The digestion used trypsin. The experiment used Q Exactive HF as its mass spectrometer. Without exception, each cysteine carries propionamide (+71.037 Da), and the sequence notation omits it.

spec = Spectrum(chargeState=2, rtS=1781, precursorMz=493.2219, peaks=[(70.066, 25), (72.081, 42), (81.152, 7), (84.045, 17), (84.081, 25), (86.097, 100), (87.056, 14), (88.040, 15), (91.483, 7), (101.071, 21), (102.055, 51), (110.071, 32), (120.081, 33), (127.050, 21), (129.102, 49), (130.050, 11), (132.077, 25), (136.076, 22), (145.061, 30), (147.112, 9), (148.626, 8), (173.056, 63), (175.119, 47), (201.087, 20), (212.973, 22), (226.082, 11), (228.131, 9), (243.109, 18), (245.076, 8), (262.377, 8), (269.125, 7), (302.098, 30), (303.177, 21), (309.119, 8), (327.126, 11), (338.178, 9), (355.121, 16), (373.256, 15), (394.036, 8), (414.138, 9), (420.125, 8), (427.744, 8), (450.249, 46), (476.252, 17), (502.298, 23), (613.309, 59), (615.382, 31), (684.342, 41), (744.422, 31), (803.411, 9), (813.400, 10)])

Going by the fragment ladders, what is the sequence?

The precursor is at m/z 493.2219, its charge is 2+, and its neutral mass is 984.429 Da.

y fragments, read from the C-terminus, starting with one water and one proton (19.018):
y1 175.119: +156.101 = R
y2 303.177: +128.058 = Q
y3 450.249: +147.072 = F
y4 613.309: +163.060 = Y
y5 684.342: +71.033 = A
Taking the last y ion from MH+ leaves 301.09 = a gap (could be D + W, in either order)

Here is the b series, read from the N-terminus and starting from a proton (1.007):
b2 173.056: +172.049 = a gap (could be D + G, in either order)
b3 302.098: +129.042 = E

From these steps alone: <gap 172.049>EAYFQR.

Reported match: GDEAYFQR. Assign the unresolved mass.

GD accounts for the 172.049 gap (calc. 172.048).
Its calculated mass is 984.430 Da, and the precursor gives 984.429.

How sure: very strong, 99%
Assigned peaks: 84.045 = immonium E-H2O | 88.040 = immonium D | 101.071 = immonium Q | 102.055 = immonium E | 120.081 = immonium F | 136.076 = immonium Y | 145.061 = a2 | 173.056 = b2 | 175.119 = y1 | 302.098 = b3 | 303.177 = y2 | 355.121 = b4-H2O | 450.249 = y3 | 613.309 = y4 | 684.342 = y5
Probably co-isolated: NQELEVVR [z=2] - 243.109 = b2 | 373.256 = y3 | 502.298 = y4 | 615.382 = y5 | 744.422 = y6